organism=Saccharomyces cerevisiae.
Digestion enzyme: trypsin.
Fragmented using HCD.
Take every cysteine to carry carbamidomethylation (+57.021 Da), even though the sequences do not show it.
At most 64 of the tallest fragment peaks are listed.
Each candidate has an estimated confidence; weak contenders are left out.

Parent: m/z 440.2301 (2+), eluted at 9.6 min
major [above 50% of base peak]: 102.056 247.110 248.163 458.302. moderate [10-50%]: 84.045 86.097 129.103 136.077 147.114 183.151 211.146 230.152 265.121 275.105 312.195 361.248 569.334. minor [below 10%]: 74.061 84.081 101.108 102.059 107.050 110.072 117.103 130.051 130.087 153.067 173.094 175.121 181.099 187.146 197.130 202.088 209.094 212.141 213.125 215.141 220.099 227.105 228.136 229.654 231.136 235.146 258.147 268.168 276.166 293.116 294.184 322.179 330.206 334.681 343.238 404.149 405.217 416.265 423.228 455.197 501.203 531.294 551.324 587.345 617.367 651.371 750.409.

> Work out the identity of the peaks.
147.114 y1 +K; 248.163 y2 +T; 361.248 y3 +L; 458.302 y4 +P; 229.654 y4++; 587.345 y5 +E; 750.409 y6 +Y; 293.116 b2 +EY; 129.103 y1-H2O; 130.087 y1-NH3; 230.152 y2-H2O; 231.136 y2-NH3; 343.238 y3-H2O; 569.334 y5-H2O; 275.105 b2-H2O; 404.149 b3-H2O; 501.203 b4-H2O; 102.056 a1; 265.121 a2; 183.151 internal PL-CO; 187.146 internal LT-CO; 197.130 internal LT-H2O; 209.094 internal EP-H2O; 211.146 internal PL; 215.141 internal LT; 227.105 internal EP; 294.184 internal PLT-H2O; 312.195 internal PLT; 74.061 Imm-T; 84.045 Imm-E-H2O; 84.081 Imm-K-NH3; 86.097 Imm-L/I; 101.108 Imm-K; 136.077 Imm-Y

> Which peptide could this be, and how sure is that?
EYEPLTK
Reliability: 0.99
Could also be: -